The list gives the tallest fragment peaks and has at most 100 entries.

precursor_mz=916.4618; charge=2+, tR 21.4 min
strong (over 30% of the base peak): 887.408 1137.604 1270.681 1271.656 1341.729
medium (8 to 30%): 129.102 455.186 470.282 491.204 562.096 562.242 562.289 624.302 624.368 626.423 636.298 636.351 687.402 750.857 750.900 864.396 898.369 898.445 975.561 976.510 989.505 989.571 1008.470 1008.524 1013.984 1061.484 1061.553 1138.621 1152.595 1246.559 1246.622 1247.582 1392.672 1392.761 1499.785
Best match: SASSSAAPVIDTLAHGYGK, tentative, 60%
Measured neutral mass: 1830.909 Da
Fragment assignments: 129.102 = y1-H2O, 491.204 = b6, 562.242 = b7, 1270.681 = y12, 1271.656 = b14, 1341.729 = y13, 1499.785 = y15

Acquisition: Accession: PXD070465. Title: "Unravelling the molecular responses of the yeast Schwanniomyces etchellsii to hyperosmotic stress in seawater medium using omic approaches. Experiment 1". Sample conditions: organism: Schwanniomyces etchellsii; strain: CECT 11406; material: yeast cells. The proteins had been digested by trypsin. Spectra from TripleTOF 6600+.